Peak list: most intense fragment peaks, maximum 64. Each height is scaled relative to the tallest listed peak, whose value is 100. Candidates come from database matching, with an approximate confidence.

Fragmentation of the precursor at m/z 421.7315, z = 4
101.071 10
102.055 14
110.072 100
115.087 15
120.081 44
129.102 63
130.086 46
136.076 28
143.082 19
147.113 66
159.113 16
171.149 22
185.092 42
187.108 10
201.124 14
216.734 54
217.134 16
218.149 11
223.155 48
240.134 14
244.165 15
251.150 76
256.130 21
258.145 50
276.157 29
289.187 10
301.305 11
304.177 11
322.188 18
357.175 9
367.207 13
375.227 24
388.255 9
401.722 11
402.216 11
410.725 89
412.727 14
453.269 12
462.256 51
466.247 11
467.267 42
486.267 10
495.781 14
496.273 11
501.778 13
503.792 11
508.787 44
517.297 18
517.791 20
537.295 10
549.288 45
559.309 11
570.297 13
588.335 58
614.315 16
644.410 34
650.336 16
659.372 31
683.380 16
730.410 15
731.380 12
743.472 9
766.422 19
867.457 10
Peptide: HLALNRDLTTSSVEK
Est. probability: 99%
Not ruled out: nothing close
Modifications: none; Theoretical neutral mass: 1682.8951 Da; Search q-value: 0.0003; Order not fixed by the main ion series: H1-L2, L4-D7
Fragment annotation: y1 147.113, y2 276.157, y3 375.227, y4 462.256, y5 549.288, y6 650.336, b2 251.150, b3 322.188, b7++ 410.725, b8++ 467.267, b9++ 517.791, y1-H2O 129.102, y1-NH3 130.086, y2-H2O 258.145, b3-H2O 304.177, b7-H2O++ 401.722, b7-NH3++ 402.216, b9-H2O++ 508.787, b10-H2O++ 559.309, a2 223.155, int. SV-CO 159.113, int. SV 187.108, int. RDLT 486.267, imm. E 102.055, imm. H 110.072

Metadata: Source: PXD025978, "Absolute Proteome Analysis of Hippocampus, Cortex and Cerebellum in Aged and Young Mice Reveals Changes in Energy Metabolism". The sample under study is from Mus musculus. Conditions of this sample: strain: C57BL/10J; extract: SDS lysate, MED FASP LysC and trypsin digest. Protein cleavage by trypsin. Mass spectrometer Q Exactive HF, fragmentation HCD.